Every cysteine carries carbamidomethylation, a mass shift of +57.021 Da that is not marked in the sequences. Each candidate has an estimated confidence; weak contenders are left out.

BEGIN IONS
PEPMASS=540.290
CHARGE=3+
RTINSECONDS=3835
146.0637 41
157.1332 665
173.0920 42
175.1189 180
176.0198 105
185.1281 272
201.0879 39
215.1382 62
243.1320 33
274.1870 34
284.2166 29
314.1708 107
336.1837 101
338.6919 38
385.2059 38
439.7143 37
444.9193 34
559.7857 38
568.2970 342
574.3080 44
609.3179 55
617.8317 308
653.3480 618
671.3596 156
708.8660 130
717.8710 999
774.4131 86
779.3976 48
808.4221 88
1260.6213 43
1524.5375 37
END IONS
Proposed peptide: ALEAVGNRHPNWVR
Estimated probability: 99%
PTMs: none; Calculated monoisotopic mass: 1617.8488 Da; Bond coverage: 10 of 13; Neutral mass: 1617.848 Da
Labelled peaks:
- 157.1332: a2
- 173.0920: int. EA-CO
- 175.1189: y1
- 185.1281: b2
- 201.0879: int. EA
- 215.1382: int. LE-CO
- 243.1320: int. LE
- 274.1870: y2
- 314.1708: b3
- 336.1837: y5(2+)
- 385.2059: b4
- 559.7857: y9-NH3(2+)
- 568.2970: y9(2+)
- 574.3080: y4
- 609.3179: y10-NH3(2+)
- 617.8317: y10(2+)
- 653.3480: y11(2+)
- 671.3596: y5
- 708.8660: y12-H2O(2+)
- 717.8710: y12(2+)
- 774.4131: y13(2+)
- 808.4221: y6

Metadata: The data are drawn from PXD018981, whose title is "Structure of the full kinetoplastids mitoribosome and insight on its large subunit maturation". Species listed for the study: Leishmania tarentolae and Trypanosoma cruzi cruzi. Digestion enzyme: trypsin. Data acquired on Q Exactive.